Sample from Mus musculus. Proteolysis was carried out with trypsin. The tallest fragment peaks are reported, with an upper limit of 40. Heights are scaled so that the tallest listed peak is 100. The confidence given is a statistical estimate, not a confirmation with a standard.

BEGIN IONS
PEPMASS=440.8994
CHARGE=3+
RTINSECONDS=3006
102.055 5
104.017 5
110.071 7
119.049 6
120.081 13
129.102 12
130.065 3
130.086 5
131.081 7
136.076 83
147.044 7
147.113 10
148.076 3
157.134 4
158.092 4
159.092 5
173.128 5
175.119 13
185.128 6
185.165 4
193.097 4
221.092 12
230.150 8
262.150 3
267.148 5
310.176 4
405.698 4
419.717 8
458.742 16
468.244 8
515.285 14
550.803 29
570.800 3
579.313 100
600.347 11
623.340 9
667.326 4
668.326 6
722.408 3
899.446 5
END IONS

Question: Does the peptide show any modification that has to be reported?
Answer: Yes, it bears carbamidomethylation on C5.

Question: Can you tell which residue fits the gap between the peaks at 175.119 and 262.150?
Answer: The observed gap, 87.031, agrees with the residue mass of serine (S), 87.032.

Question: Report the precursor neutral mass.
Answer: The neutral mass is 1319.676 Da, from (m/z − 1.00728) × 3.

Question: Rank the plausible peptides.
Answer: YGAIC[Carbamidomethyl]RPLQSR [99%]

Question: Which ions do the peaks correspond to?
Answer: immonium Y 136.076 | internal-AI-CO 157.134 | y(1)-NH3 158.092 | y(1) 175.119 | internal-AI 185.128 | a(2) 193.097 | b(2) 221.092 | y(2) 262.150 | y(7)++ 458.742 | y(8)++ 515.285 | y(9)++ 550.803 | y(10)-NH3++ 570.800 | y(10)++ 579.313 | y(5) 600.347 | y(7)-NH3 899.446

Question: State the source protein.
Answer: Cholecystokinin receptor type A (Cckar, O08786), residues 140 to 150.

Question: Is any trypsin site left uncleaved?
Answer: None present.

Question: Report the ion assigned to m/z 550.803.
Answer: The peak at m/z 550.803 belongs to y(9)++, i.e. the last 9 residues (AICRPLQSR), charge 2+.

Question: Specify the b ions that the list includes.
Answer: b2.